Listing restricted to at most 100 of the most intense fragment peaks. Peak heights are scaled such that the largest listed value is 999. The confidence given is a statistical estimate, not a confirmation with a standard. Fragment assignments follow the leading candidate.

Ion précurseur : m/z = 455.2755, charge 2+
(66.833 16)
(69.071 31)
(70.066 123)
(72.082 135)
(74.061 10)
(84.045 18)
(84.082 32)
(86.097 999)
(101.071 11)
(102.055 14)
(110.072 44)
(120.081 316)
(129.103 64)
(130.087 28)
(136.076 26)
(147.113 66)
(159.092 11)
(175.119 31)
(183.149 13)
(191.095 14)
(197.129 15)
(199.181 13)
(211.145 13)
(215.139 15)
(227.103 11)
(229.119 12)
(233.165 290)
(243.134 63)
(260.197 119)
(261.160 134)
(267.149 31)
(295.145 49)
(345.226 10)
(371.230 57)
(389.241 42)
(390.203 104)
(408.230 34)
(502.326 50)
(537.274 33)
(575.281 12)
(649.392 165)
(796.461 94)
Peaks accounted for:
* 84.045 = immonium E-H2O
* 84.082 = immonium K-NH3
* 86.097 = immonium L/I
* 102.055 = immonium E
* 120.081 = immonium F
* 129.103 = y1-H2O
* 130.087 = y1-NH3
* 147.113 = y1
* 215.139 = internal-LE-CO
* 233.165 = a2
* 243.134 = internal-LE
* 260.197 = y2
* 261.160 = b2
* 267.149 = internal-FF-CO
* 295.145 = internal-FF
* 371.230 = y3-H2O
* 389.241 = y3
* 390.203 = internal-FLE
* 408.230 = b3
* 502.326 = y4
* 537.274 = internal-FFLE
* 649.392 = y5
* 796.461 = y6
Top candidate: IFFLELK
Confidence: almost certain, 99%
Competing matches: none found
Chemical formula: C47H72N8O10 | Monoisotopic mass: 908.5371 Da | Precursor error: -0.8 ppm | Matched intensity: 84% | Bonds covered: 6 of 6 | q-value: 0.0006 | Protein: Alcohol dehydrogenase (SRIMR7_13025, A0ABY3YYF3) | Location: 257-263 | Protein's organism: Streptomyces rimosus | Measured neutral mass: 908.536 Da | Stretches of unproven order: none

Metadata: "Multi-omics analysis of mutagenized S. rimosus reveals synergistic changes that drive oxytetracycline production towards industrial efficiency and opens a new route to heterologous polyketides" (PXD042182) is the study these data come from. The sample material stems from Streptomyces rimosus subsp. rimosus. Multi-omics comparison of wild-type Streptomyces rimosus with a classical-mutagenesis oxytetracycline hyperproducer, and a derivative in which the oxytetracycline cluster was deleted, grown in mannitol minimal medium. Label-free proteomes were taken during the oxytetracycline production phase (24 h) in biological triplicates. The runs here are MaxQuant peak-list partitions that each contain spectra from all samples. Sample details: material: cells. The digestion used trypsin. The mass spectrometer was Q Exactive HF. Peaks come from MaxQuant's processed lists, in which most multiply charged fragments are given as 1+.